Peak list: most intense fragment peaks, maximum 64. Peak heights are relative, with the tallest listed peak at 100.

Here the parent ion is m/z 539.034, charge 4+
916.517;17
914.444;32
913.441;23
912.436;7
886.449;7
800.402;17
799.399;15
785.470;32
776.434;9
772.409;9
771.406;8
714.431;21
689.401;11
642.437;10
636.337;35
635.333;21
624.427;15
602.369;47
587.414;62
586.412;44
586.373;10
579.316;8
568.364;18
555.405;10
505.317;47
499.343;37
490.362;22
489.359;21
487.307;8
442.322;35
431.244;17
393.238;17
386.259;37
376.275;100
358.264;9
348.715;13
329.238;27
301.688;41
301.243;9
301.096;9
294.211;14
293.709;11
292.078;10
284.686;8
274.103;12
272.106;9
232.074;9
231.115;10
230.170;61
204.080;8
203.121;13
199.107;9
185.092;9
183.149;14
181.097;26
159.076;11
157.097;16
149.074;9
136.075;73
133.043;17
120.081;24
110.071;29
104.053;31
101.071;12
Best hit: [+229.1629]-GVLSQAMVMC[+57.0215]ASSPEK[+229.1629] - almost certain, 99%
Modifications: a TMT 6/10/11-plex tag on the N-terminus, carbamidomethylation on C10 and a TMT 6/10/11-plex tag on K16
Formula: C85[13C]8H159N21[15N]2O28S3
Theoretical neutral mass: 2152.1096 Da
Explained intensity: 41%
Bond coverage: 11 of 15
Protein: Aminoacyl tRNA synthase complex-interacting multifunctional protein 1 (Aimp1, P31230)
Species: Mus musculus
Fragment matches: {"376.275": "y1", "505.317": "y2", "602.369": "y3", "301.688": "y3^2", "689.401": "y4", "776.434": "y5", "386.259": "b2", "499.343": "b3", "586.373": "b4", "714.431": "b5", "785.470": "b6", "916.517": "b7", "487.307": "y2-H2O", "568.364": "b4-H2O", "358.264": "a2", "101.071": "Imm-Q", "104.053": "Imm-M", "133.043": "Imm-C(cam)", "230.170": "cleaved tag"}

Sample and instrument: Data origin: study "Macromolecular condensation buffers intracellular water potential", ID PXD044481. The sample is from Mus musculus. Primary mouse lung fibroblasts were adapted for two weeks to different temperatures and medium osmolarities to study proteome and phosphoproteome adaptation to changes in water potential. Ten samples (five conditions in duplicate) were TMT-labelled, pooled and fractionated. Sample conditions: material: primary lung fibroblasts; tmt channels: control, hypoosmotic, hyperosmotic, low temperature, high temperature (duplicates) mixed in one run. The proteins had been digested by trypsin. How were the spectra acquired? On Q Exactive, using HCD.